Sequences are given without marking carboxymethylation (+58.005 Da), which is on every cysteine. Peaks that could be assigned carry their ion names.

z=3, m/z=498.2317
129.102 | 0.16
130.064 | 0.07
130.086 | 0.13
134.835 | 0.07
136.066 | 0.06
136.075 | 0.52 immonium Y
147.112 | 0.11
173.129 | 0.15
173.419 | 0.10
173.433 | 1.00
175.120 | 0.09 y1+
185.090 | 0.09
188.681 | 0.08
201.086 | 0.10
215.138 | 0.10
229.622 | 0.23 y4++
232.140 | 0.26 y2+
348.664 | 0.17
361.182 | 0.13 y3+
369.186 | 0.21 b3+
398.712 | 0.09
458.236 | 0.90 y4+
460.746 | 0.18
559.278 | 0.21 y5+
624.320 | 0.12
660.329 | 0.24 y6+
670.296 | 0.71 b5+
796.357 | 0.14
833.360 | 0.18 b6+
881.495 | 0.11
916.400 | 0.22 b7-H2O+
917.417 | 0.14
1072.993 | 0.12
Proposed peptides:
- RPDWDYTTPEGR (prob. 0.99)
PTMs: none
Theoretical neutral mass: 1491.6743 Da
Precursor mass error: -0.7 ppm
Intensity explained: 54%
Cleavage: one end was not made by the enzyme
Residues the ladder does not order: R1-D3, W4-D5

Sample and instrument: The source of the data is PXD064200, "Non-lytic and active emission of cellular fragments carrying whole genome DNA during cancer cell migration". Derived from Mus musculus. EV proteins from 200 ml conditioned medium; 20 µg in-gel stacking, DTT reduction, alkylation, trypsin; C18 nanoLC 3 h gradient; Orbitrap Fusion DDA, MS1 120k, HCD 15k, top speed. Protease: trypsin. Measured on Orbitrap Fusion.